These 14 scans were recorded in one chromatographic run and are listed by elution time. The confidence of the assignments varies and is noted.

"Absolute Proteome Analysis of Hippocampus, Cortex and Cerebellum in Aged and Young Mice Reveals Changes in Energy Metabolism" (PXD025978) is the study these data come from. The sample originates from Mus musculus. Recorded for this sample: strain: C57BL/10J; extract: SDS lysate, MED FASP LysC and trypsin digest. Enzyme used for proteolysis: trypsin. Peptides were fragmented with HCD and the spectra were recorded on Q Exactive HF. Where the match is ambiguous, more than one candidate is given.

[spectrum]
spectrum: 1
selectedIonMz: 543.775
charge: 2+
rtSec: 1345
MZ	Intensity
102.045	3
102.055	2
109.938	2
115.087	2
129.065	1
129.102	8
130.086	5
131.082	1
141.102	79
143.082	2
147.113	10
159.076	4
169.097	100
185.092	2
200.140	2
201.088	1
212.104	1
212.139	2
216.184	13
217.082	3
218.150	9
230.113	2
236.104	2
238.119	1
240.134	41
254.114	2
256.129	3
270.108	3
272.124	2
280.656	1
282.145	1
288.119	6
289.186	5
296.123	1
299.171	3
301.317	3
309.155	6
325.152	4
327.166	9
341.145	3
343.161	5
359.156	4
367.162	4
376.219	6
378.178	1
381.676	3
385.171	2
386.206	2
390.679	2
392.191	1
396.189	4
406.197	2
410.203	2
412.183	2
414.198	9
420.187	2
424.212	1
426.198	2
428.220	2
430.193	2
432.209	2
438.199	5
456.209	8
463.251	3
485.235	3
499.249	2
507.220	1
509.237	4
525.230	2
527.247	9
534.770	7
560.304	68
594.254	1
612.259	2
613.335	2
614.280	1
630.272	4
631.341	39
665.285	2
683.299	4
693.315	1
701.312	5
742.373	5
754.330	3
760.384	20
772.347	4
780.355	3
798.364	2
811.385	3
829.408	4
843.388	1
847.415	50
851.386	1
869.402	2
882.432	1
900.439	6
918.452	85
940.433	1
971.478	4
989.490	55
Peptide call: PAASEAPSSAAK (prob. 99%)
Molecular formula: C45H75N13O18 | Source protein: Brain acid soluble protein 1 (Basp1, Q91XV3) | Location: 184-195 | Order not fixed by the main ion series: none
Matched peaks: {"102.055": "immonium E", "115.087": "int(AA-CO)", "129.102": "y1-H2O", "130.086": "y1-NH3", "131.082": "int(AS-CO)", "141.102": "a2", "143.082": "int(AA)", "147.113": "y1", "159.076": "int(AS)", "169.097": "b2", "185.092": "int(PS)", "200.140": "y2-H2O", "201.088": "int(EA)", "212.104": "int(AAS-H2O)", "212.139": "a3", "217.082": "int(SE)", "218.150": "y2", "230.113": "int(AAS)", "238.119": "int(APS-H2O)", "240.134": "b3", "254.114": "int(PSS-H2O)", "256.129": "int(APS)", "270.108": "int(ASE-H2O)", "272.124": "int(PSS)", "280.656": "y6^2+", "288.119": "int(ASE)", "289.186": "y3", "299.171": "a4", "309.155": "b4-H2O", "327.166": "b4", "343.161": "int(APSS)", "359.156": "int(AASE)", "376.219": "y4", "385.171": "int(SEAP)", "414.198": "int(PSSAA)", "424.212": "y9^2+", "438.199": "b5-H2O", "456.209": "b5", "463.251": "y5", "499.249": "a6", "509.237": "b6-H2O", "527.247": "b6", "534.770": "p-H2O^2+", "560.304": "y6", "613.335": "y7-H2O", "631.341": "y7", "693.315": "b8-H2O", "742.373": "y8-H2O", "760.384": "y8", "780.355": "b9-H2O", "798.364": "b9", "829.408": "y9-H2O", "847.415": "y9", "851.386": "b10-H2O", "869.402": "b10", "900.439": "y10-H2O", "918.452": "y10", "940.433": "b11", "971.478": "y11-H2O", "989.490": "y11"}

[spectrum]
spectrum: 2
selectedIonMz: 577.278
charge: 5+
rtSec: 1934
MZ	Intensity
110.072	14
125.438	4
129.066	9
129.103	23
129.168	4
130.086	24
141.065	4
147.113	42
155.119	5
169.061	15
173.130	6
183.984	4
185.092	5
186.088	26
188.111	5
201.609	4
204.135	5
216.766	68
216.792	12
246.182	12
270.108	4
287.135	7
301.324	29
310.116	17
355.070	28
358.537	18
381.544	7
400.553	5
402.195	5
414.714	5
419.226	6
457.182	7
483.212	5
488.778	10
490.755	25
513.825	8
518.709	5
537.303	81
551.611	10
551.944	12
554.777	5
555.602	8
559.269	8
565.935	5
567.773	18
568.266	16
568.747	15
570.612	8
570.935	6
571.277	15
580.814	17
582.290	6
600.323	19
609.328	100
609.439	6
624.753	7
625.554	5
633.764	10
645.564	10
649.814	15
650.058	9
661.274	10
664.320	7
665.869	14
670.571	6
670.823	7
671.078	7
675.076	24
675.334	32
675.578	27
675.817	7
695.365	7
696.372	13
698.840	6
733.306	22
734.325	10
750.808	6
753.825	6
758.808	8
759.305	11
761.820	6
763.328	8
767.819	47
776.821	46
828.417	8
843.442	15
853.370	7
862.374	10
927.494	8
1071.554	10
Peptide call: GQTPNHN[+0.9840]QRDGDSGSLGSPSASRESLVK (prob. 40%); or GQTPN[+0.9840]HNQRDGDSGSLGSPSASRESLVK (prob. 40%)
The doubt is over which residue is modified.
Matched peaks under the best match: {"110.072": "immonium H", "129.103": "y1-H2O", "130.086": "y1-NH3", "147.113": "y1", "169.061": "b2-NH3", "185.092": "int(SP)", "186.088": "b2", "246.182": "y2", "270.108": "b3-NH3", "287.135": "b3", "358.537": "y10^3+", "488.778": "y9^2+", "537.303": "y10^2+", "580.814": "y11^2+", "600.323": "y12-H2O^2+", "609.328": "y12^2+", "661.274": "b12^2+", "665.869": "y13^2+", "733.306": "b14^2+", "767.819": "b15-H2O^2+", "776.821": "b15^2+"}

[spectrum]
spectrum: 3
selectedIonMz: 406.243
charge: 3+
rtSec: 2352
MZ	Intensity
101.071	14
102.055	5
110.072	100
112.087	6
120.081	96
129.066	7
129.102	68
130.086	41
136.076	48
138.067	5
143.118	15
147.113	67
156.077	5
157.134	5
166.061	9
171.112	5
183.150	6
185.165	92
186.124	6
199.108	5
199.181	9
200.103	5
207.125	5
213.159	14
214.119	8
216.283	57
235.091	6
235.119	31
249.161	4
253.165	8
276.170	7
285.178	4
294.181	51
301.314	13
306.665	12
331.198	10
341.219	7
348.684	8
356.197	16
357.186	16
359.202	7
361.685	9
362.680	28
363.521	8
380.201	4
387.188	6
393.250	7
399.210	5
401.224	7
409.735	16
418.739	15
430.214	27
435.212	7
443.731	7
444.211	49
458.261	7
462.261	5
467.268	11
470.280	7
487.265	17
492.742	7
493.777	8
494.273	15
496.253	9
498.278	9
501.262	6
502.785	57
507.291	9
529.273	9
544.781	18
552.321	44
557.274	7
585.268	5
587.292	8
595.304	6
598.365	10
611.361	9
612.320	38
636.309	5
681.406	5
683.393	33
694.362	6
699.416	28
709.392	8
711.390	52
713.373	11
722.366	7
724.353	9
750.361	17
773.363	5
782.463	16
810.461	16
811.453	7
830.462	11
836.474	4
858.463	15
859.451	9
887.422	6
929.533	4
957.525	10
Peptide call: LVQRNVNVFK (prob. 99%)
Molecular formula: C55H93N17O14 | Source protein: L-lactate dehydrogenase B chain (Ldhb, P16125) | Location: 110-119 | Order not fixed by the main ion series: none
Matched peaks: {"101.071": "immonium Q", "112.087": "immonium R-NH3", "120.081": "immonium F", "129.102": "y1-H2O", "130.086": "y1-NH3", "147.113": "y1", "185.165": "a2", "213.159": "b2", "249.161": "b4^2+", "276.170": "y2-H2O", "294.181": "y2", "341.219": "b3", "393.250": "y3", "399.210": "int(QRN)", "494.273": "y8-NH3^2+", "498.278": "int(VQRN)", "502.785": "y8^2+", "507.291": "y4", "552.321": "y9^2+", "611.361": "b5"}

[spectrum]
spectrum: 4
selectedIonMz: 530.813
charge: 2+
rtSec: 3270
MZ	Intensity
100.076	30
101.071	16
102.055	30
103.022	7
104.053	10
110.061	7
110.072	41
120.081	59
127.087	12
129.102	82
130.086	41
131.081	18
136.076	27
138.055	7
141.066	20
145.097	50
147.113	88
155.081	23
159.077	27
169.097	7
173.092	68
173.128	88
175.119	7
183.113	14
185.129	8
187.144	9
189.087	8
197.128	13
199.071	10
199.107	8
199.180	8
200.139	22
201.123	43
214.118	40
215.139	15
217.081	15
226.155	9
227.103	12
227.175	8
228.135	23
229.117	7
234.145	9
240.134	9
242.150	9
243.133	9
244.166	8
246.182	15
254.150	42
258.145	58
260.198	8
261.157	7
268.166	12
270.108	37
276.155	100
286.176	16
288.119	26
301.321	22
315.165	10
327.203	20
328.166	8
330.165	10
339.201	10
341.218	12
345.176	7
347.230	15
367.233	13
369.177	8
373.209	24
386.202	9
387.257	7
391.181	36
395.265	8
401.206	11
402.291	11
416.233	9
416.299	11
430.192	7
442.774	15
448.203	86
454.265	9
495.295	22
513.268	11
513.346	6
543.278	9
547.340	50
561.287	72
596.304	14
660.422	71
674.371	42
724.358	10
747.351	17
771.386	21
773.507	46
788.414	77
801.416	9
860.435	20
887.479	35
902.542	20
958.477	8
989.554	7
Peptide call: ASELLMRLK (prob. 99%)
Molecular formula: C46H85N13O13S | Source protein: Spectrin beta chain, non-erythrocytic 1 (Sptbn1, Q62261) | Location: 1264-1272 | Order not fixed by the main ion series: none
Matched peaks: {"102.055": "immonium E", "104.053": "immonium M", "129.102": "y1-H2O", "130.086": "y1-NH3", "131.081": "a2", "141.066": "b2-H2O", "147.113": "y1", "159.077": "b2", "260.198": "y2", "270.108": "b3-H2O", "288.119": "b3", "330.165": "int(SEL)", "373.209": "a4", "387.257": "y6^2+", "401.206": "b4", "416.299": "y3", "442.774": "y7-H2O^2+", "495.295": "y8^2+", "547.340": "y4", "660.422": "y5", "773.507": "y6", "902.542": "y7"}

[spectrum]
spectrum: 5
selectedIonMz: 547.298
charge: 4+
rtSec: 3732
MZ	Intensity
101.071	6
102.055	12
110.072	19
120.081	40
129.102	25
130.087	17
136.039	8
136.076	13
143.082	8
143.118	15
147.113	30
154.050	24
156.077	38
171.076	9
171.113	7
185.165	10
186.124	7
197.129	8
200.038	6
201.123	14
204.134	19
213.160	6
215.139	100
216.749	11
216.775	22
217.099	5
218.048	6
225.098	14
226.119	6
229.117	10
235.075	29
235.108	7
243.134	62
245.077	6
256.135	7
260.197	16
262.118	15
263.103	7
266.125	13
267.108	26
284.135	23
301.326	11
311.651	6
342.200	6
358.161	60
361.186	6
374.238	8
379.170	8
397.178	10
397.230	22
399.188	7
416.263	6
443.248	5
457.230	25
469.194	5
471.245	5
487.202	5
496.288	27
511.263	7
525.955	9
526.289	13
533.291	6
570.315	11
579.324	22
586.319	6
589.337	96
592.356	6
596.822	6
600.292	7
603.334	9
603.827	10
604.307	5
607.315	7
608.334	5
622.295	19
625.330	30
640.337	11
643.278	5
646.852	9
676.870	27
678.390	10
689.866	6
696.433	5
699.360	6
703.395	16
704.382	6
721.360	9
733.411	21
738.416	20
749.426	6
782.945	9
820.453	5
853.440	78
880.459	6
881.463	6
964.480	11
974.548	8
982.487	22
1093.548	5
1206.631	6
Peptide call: SHTAPQVLFSHREPPLELK (prob. 99%)
Molecular formula: C99H156N28O28 | Source protein: Actin-related protein 2/3 complex subunit 2 (Arpc2, Q9CVB6) | Location: 192-210 | Order not fixed by the main ion series: S1-H2, T3-A4, P5-Q6, S10-E13, P14-E17
Matched peaks: {"101.071": "immonium Q", "102.055": "immonium E", "110.072": "immonium H", "120.081": "immonium F", "129.102": "y1-H2O", "130.087": "y1-NH3", "147.113": "y1", "225.098": "b2", "260.197": "y2", "311.651": "b6^2+", "361.186": "b7^2+", "379.170": "b4-H2O", "397.178": "b4", "603.334": "y10^2+", "622.295": "b6", "676.870": "y11^2+", "696.433": "y6", "721.360": "b7", "733.411": "y12^2+", "782.945": "y13^2+", "964.480": "b9-NH3"}

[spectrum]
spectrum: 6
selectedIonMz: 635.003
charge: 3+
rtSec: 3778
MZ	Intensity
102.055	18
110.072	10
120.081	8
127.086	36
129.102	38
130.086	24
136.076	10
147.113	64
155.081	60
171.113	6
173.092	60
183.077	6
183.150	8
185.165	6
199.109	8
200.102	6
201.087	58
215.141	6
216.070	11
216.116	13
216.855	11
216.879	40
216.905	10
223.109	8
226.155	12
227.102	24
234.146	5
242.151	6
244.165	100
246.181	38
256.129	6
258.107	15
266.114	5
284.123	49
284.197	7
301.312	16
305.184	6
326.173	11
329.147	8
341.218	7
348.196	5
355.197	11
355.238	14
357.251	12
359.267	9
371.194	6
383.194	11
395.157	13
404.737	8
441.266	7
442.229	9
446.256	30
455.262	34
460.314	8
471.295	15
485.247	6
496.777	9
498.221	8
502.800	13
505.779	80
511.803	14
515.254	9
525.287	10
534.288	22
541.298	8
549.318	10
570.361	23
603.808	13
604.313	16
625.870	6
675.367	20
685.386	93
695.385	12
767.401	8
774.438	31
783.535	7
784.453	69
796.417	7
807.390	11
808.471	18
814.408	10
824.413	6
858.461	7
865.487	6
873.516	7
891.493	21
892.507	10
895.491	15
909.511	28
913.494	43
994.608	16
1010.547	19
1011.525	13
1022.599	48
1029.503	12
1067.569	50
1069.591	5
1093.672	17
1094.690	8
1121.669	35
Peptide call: AQDRTLENTVVAEAVASK as its M+1 isotope (prob. 85%)
Molecular formula: C79H136N24O30 | Source protein: Diacylglycerol kinase eta (Dgkh, D3YXJ0) | Location: 526-543 | Order not fixed by the main ion series: A1-Q2, D3-E7, N8-T9, A12-V15
Matched peaks: {"102.055": "immonium E", "129.102": "y1-H2O", "130.086": "y1-NH3", "147.113": "y1", "183.077": "b2-NH3", "200.102": "b2", "234.146": "y2", "305.184": "y3", "515.254": "b9^2+", "675.367": "y7", "774.438": "y8", "814.408": "b7", "873.516": "y9", "1029.503": "b9"}

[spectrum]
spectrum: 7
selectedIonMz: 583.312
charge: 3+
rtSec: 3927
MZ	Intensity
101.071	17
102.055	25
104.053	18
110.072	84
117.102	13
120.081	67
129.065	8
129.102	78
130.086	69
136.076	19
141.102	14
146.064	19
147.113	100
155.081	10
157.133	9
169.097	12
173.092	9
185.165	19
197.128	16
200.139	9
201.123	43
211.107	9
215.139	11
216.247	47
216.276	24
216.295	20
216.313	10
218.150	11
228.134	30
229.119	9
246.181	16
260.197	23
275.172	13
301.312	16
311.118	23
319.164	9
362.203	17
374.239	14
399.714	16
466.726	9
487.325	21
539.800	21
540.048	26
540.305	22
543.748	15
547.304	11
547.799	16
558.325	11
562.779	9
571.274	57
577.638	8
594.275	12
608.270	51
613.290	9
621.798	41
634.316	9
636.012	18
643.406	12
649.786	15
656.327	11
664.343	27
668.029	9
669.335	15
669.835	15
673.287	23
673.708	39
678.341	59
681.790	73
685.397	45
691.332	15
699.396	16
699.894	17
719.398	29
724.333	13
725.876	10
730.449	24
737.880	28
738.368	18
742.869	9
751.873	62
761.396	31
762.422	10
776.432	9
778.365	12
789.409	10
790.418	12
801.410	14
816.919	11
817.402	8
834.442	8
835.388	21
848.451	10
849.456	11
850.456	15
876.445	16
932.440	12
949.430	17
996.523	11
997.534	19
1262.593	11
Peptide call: unidentified

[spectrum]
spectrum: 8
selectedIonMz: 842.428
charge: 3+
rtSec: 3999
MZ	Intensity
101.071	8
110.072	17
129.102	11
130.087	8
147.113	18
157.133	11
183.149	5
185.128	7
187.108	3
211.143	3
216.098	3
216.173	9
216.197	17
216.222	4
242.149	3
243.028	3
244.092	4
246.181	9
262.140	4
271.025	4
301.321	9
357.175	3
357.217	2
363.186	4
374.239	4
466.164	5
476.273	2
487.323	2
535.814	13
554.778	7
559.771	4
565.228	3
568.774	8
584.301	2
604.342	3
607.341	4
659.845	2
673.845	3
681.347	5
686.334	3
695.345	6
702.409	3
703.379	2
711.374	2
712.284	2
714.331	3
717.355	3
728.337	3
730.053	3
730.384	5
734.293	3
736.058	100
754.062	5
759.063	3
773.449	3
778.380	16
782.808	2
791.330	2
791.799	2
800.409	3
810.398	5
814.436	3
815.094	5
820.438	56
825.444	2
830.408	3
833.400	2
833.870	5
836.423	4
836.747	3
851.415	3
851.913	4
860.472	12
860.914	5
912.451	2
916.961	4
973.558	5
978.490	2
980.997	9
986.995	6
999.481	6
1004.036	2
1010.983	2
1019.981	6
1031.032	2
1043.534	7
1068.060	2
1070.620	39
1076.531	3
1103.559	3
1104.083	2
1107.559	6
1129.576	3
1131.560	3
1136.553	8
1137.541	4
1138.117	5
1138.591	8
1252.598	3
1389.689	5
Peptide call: ALC[+31.9898]AEADRLQQSHPLSASQIQVK (prob. 85%)
Molecular formula: C105H177N33O37S | Source protein: Spectrin alpha chain, non-erythrocytic 1 (Sptan1, P16546) | Location: 313-335 | Order not fixed by the main ion series: A1-L2, E5-S12, S18-Q19
Matched peaks: {"101.071": "immonium Q", "110.072": "immonium H", "129.102": "y1-H2O", "130.087": "y1-NH3", "147.113": "y1", "157.133": "a2", "185.128": "b2", "246.181": "y2", "357.217": "y3-NH3", "374.239": "y3", "487.323": "y4", "535.814": "y10^2+", "584.301": "int(PLSASQ)", "604.342": "y11^2+", "702.409": "y6", "703.379": "y13-NH3^2+", "728.337": "b13^2+", "736.058": "y20^3+", "773.449": "y7", "833.400": "b15^2+", "836.423": "p-H2O^3+", "836.747": "p-NH3^3+", "860.472": "y8", "912.451": "b17^2+", "973.558": "y9", "1010.983": "b19-H2O^2+", "1019.981": "b19^2+", "1068.060": "y19^2+", "1070.620": "y10", "1076.531": "b20^2+", "1131.560": "b21-H2O^2+"}

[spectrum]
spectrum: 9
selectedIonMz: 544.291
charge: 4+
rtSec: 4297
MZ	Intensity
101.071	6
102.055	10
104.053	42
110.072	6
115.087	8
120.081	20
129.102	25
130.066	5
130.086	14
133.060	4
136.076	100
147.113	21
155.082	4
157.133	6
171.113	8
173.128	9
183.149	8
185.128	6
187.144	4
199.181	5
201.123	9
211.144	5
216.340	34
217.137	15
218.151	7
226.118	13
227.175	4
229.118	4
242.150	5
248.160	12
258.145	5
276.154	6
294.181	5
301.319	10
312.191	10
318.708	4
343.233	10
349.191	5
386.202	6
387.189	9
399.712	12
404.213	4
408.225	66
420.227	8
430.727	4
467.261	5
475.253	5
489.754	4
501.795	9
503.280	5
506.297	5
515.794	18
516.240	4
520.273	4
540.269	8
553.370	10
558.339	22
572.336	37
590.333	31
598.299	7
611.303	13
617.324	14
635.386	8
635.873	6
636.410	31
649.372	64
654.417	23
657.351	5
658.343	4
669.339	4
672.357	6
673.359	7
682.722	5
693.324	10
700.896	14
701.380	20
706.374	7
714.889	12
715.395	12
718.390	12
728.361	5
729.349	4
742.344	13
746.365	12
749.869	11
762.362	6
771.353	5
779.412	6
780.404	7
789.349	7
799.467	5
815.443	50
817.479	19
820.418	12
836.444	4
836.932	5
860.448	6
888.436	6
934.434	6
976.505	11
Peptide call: Q[+0.9840]LFRRVASALPGMENVQEK (prob. 65%)
Matched peaks: {"101.071": "immonium Q", "102.055": "a1", "104.053": "immonium M", "120.081": "immonium F", "129.102": "y1-H2O", "130.066": "y2-NH3^2+", "130.086": "y1-NH3", "147.113": "y1", "258.145": "y2-H2O", "276.154": "y2", "386.202": "y3-H2O", "387.189": "y3-NH3", "404.213": "y3", "503.280": "y4", "515.794": "b9^2+", "516.240": "y9^2+", "572.336": "b10^2+", "617.324": "y5", "649.372": "b12^2+", "706.374": "b13-NH3^2+", "714.889": "b13^2+", "715.395": "b13^2+ isotope", "728.361": "y6-H2O", "729.349": "y6-NH3", "746.365": "y6", "779.412": "b14^2+", "836.444": "b15^2+", "934.434": "y8"}

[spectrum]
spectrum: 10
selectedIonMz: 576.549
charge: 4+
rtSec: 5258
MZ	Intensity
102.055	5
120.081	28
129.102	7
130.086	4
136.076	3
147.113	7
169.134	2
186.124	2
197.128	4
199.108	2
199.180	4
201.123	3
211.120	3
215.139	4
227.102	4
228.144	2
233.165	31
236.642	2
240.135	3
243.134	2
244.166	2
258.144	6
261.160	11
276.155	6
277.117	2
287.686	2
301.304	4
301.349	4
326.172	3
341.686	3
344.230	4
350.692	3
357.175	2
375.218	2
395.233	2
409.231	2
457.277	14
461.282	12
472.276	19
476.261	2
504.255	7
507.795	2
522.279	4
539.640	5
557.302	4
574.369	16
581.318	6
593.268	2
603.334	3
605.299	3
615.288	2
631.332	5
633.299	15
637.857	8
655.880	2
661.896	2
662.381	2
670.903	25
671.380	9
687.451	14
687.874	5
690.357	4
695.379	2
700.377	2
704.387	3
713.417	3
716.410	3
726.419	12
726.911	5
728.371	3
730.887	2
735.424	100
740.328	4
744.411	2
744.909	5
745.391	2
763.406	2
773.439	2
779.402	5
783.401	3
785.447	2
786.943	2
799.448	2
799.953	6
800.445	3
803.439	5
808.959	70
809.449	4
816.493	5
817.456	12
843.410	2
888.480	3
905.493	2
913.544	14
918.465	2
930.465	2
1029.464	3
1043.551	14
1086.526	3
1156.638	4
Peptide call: ARFEELN[-17.0265]ADLFRGTLDPVEK (prob. 75%)
Matched peaks: {"102.055": "immonium E", "120.081": "immonium F", "129.102": "y1-H2O", "130.086": "y1-NH3", "147.113": "y1", "211.120": "b2-NH3", "228.144": "b2", "236.642": "y4^2+", "258.144": "y2-H2O", "276.155": "y2", "326.172": "int(LDP)", "341.686": "y6-H2O^2+", "350.692": "y6^2+", "375.218": "b3", "472.276": "y4", "476.261": "a4", "504.255": "b4", "581.318": "y10^2+", "615.288": "b5-H2O", "633.299": "b5", "637.857": "y11^2+", "695.379": "y12^2+", "700.377": "y6", "728.371": "b6-H2O", "730.887": "y13^2+", "779.402": "y14^2+", "843.410": "b7", "1029.464": "b9"}

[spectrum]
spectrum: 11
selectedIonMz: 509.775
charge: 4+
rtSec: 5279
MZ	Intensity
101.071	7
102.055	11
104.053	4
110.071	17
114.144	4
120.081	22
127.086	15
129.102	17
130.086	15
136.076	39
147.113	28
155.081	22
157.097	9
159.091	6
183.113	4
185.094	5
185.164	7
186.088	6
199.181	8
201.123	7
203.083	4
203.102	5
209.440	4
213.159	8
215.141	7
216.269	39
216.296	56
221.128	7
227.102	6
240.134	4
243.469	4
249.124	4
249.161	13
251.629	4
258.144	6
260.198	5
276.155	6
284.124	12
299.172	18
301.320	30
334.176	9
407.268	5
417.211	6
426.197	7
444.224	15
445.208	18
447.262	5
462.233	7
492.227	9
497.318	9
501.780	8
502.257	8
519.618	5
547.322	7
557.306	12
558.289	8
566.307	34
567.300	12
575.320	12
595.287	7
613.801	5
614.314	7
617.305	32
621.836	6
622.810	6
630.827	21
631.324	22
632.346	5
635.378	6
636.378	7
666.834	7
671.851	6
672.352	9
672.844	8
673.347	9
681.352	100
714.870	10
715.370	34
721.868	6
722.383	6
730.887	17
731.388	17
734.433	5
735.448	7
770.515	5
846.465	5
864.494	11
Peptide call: QGLYLVTEMERFAPPRK as its M+1 isotope (prob. 99%)
Molecular formula: C92H147N25O25S | Source protein: Neuroblastoma amplified sequence (Nbas, E9Q411) | Location: 490-506 | Order not fixed by the main ion series: Q1-G2, M9-A13, P14-R16
Matched peaks: {"101.071": "a1", "102.055": "immonium E", "104.053": "immonium M", "120.081": "immonium F", "129.102": "y1-H2O", "130.086": "y1-NH3", "136.076": "immonium Y", "147.113": "y1", "183.113": "int(VT-H2O)", "185.164": "int(LV-CO)", "186.088": "b2", "201.123": "int(VT)", "213.159": "int(LV)", "249.161": "y4^2+", "299.172": "b3", "334.176": "int(GLY)", "444.224": "b4-H2O", "445.208": "b4-NH3", "447.262": "int(GLYL)", "462.233": "b4", "497.318": "y4", "547.322": "a5", "557.306": "b5-H2O", "558.289": "b5-NH3", "566.307": "y9^2+", "575.320": "b5", "630.827": "y10^2+", "631.324": "y10^2+ isotope", "672.352": "y11-H2O^2+", "672.844": "y11-NH3^2+", "673.347": "y11-NH3^2+ isotope", "681.352": "y11^2+", "730.887": "y12^2+", "731.388": "y12^2+ isotope"}

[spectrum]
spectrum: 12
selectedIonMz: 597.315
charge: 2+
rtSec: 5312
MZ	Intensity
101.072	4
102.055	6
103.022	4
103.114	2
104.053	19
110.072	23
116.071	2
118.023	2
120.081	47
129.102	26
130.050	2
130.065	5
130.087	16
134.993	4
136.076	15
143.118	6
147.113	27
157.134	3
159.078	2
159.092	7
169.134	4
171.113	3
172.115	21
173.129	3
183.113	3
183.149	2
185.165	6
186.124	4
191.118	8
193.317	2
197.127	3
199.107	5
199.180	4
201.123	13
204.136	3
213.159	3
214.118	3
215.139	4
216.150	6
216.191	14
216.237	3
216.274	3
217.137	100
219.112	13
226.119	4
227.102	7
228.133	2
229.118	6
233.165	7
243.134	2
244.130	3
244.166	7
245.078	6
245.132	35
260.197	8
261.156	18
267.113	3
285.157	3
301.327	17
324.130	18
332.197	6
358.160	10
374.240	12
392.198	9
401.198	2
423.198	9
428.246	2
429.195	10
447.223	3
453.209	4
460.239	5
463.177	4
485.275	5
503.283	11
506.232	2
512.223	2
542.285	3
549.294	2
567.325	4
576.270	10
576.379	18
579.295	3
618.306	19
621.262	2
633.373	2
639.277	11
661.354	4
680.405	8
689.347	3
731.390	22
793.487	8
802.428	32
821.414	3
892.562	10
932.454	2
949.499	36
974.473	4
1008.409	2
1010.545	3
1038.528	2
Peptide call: MLFAIDEINK (prob. 99%)
Molecular formula: C54H88N12O16S | Source protein: Metabotropic glutamate receptor 3 (Grm3, Q9QYS2) | Location: 72-81 | Order not fixed by the main ion series: M1-L2
Matched peaks: {"102.055": "immonium E", "104.053": "immonium M", "120.081": "immonium F", "129.102": "y1-H2O", "130.087": "y1-NH3", "147.113": "y1", "191.118": "int(FA-CO)", "201.123": "int(ID-CO)", "215.139": "int(EI-CO)", "217.137": "a2", "219.112": "int(FA)", "228.133": "int(IN)", "229.118": "int(ID)", "243.134": "int(EI)", "244.130": "y2-NH3", "245.078": "int(DE)", "245.132": "b2", "261.156": "y2", "332.197": "int(LFA)", "358.160": "int(IDE)", "374.240": "y3", "392.198": "b3", "429.195": "int(AIDE)", "447.223": "int(FAID)", "485.275": "y4-H2O", "503.283": "y4", "618.306": "y5", "731.390": "y6", "802.428": "y7", "949.499": "y8"}

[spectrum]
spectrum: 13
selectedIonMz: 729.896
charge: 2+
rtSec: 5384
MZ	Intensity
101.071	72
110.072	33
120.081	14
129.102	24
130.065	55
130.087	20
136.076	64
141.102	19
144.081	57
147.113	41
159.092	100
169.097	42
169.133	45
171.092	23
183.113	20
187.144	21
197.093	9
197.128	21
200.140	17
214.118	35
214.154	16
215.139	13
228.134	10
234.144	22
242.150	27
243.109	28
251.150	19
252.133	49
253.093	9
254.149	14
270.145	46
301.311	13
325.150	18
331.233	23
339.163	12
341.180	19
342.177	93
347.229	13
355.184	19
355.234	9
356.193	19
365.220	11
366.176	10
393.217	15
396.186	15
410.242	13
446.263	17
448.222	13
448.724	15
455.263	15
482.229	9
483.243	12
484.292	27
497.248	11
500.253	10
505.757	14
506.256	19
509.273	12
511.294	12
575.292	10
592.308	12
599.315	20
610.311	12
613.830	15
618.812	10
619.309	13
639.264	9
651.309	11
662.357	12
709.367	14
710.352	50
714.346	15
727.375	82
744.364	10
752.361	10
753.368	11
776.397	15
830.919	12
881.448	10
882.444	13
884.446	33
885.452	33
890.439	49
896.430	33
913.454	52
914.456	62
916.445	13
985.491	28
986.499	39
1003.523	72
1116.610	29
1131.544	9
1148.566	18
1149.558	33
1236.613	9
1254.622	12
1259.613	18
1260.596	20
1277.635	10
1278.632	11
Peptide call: VNQIINNCIDALK as its M+1 isotope (prob. 99%)
Molecular formula: C62H108N18O20S | Order not fixed by the main ion series: V1-N2, C8-I9, A11-L12
Matched peaks: {"101.071": "immonium Q", "129.102": "y1-H2O", "130.087": "y1-NH3", "147.113": "y1", "197.093": "b2-NH3", "214.118": "b2", "325.150": "b3-NH3", "331.233": "y3", "342.177": "b3", "355.234": "int(QII)", "356.193": "int(NQI)", "446.263": "y4", "455.263": "b4", "613.830": "y11-H2O^2+", "662.357": "y6", "776.397": "y7", "890.439": "y8", "986.499": "y9-NH3", "1003.523": "y9", "1116.610": "y10"}

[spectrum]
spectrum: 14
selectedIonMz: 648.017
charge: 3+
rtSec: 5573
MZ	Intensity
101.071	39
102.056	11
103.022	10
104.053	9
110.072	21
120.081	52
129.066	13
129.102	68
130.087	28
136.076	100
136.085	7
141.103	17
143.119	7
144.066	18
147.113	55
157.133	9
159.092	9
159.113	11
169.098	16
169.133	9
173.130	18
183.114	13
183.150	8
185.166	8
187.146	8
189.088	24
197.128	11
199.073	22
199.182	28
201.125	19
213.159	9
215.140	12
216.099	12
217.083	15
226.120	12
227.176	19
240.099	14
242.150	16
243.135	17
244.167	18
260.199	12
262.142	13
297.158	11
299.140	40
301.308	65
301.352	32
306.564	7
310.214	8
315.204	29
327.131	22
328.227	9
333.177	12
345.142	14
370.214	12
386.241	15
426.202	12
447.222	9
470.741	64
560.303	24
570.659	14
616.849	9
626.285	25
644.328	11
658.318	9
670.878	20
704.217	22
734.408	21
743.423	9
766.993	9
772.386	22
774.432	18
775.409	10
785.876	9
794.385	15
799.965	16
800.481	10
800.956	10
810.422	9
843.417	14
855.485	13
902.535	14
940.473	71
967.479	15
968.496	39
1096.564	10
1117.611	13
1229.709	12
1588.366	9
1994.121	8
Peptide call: IITVSSMLGVPAQEEAPAK as its M+1 isotope (prob. 99%)
Molecular formula: C85H145N21O28S | Source protein: Thiamine-triphosphatase (Thtpa, Q8JZL3) | Location: 175-193 | Order not fixed by the main ion series: V4-L8, G9-V10, P17-A18
Matched peaks: {"101.071": "immonium Q", "102.056": "immonium E", "104.053": "immonium M", "129.102": "y1-H2O", "130.087": "y1-NH3", "147.113": "y1", "199.182": "a2", "201.125": "y2-NH3", "227.176": "b2", "297.158": "int(PAQ)", "310.214": "b3-H2O", "315.204": "y3", "328.227": "b3", "386.241": "y4", "426.202": "int(PAQE)", "470.741": "y9^2+", "644.328": "y6", "772.386": "y7", "843.417": "y8", "940.473": "y9", "1096.564": "y11"}